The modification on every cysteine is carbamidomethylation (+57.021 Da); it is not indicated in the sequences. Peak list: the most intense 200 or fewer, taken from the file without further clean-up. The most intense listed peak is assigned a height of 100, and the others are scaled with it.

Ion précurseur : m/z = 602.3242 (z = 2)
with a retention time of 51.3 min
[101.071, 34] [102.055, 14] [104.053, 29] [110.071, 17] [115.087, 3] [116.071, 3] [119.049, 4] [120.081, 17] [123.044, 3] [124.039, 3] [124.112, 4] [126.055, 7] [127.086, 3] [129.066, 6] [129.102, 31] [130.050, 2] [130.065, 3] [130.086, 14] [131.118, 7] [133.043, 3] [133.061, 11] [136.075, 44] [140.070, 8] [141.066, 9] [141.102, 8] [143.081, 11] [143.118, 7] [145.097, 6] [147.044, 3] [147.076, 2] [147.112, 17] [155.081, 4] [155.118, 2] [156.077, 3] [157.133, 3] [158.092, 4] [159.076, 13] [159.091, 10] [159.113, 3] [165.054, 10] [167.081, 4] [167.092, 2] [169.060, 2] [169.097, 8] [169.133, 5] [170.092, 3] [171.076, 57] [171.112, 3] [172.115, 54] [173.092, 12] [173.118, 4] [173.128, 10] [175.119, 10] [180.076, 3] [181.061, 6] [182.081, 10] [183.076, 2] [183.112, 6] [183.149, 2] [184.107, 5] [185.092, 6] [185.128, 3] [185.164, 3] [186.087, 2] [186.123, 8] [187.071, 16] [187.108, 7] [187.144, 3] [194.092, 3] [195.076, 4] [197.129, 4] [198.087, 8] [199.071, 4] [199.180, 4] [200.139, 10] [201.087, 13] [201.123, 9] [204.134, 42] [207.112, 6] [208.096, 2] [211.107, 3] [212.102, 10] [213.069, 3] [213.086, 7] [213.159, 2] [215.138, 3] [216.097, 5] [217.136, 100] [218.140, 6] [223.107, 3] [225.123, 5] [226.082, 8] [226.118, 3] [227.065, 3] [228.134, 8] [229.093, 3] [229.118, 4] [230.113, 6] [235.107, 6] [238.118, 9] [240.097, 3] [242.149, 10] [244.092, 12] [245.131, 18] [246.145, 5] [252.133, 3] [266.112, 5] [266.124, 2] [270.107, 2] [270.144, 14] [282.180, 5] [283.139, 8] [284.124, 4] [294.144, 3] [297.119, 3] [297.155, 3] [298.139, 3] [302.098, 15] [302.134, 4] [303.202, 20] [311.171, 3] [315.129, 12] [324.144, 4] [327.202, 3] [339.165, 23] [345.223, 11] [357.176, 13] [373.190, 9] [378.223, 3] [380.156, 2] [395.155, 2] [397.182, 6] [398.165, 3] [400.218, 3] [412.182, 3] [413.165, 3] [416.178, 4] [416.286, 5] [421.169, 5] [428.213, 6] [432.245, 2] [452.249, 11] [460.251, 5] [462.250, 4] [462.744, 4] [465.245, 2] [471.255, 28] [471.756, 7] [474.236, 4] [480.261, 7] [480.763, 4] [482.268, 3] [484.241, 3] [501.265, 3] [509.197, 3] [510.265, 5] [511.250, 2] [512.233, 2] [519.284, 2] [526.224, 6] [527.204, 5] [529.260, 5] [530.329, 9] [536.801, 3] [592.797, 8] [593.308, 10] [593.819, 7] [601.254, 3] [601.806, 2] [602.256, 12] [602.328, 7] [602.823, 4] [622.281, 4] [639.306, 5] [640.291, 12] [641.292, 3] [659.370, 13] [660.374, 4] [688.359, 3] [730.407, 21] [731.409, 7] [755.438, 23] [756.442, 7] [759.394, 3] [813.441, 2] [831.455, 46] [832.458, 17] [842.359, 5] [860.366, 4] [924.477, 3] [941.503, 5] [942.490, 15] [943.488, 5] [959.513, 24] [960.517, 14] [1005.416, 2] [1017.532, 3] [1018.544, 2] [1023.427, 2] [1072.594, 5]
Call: MLQTAENLVGK, 99%
Modified residues: none; Chemical formula: C51H90N14O17S; Mass error: +0.8 ppm; Intensity explained: 40%; Cleavages seen: 10 of 10; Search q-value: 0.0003
Interpreted peaks: 101.071 -> immonium Q; 102.055 -> immonium E; 104.053 -> immonium M; 129.102 -> y1-H2O; 130.086 -> y1-NH3; 147.112 -> y1; 186.123 -> y2-H2O; 187.108 -> y2-NH3; 204.134 -> y2; 217.136 -> a2; 218.140 -> a2 iso1; 245.131 -> b2; 284.124 -> internal TAE-H2O; 297.119 -> internal AEN-H2O; 302.134 -> internal TAE; 303.202 -> y3; 315.129 -> internal AEN; 327.202 -> internal NLV; 339.165 -> internal ENL-H2O; 357.176 -> internal ENL; 373.190 -> b3; 416.178 -> internal TAEN; 416.286 -> y4; 428.213 -> internal AENL; 471.255 -> y9-H2O++; 471.756 -> y9-H2O++ iso1; 474.236 -> b4; 480.261 -> y9++; 480.763 -> y9++ iso1; 530.329 -> y5; 536.801 -> y10++; 659.370 -> y6; 660.374 -> y6 iso1; 730.407 -> y7; 731.409 -> y7 iso1; 813.441 -> y8-H2O; 831.455 -> y8; 832.458 -> y8 iso1; 941.503 -> y9-H2O; 942.490 -> y9-NH3; 943.488 -> y9-NH3 iso1; 959.513 -> y9; 960.517 -> y9 iso1; 1072.594 -> y10

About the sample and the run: Origin (species): Brugia malayi. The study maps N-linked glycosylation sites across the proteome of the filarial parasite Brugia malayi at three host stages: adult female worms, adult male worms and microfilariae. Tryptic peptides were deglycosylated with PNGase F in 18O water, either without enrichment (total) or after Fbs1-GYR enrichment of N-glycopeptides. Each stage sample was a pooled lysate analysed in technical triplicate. Sample details: material: microfilariae; time: microfilariae; treatment: PNGase F deglycosylation in 18O water; extract: total tryptic peptides (no enrichment). The protease here was trypsin. Spectra were recorded on Q Exactive using HCD fragmentation.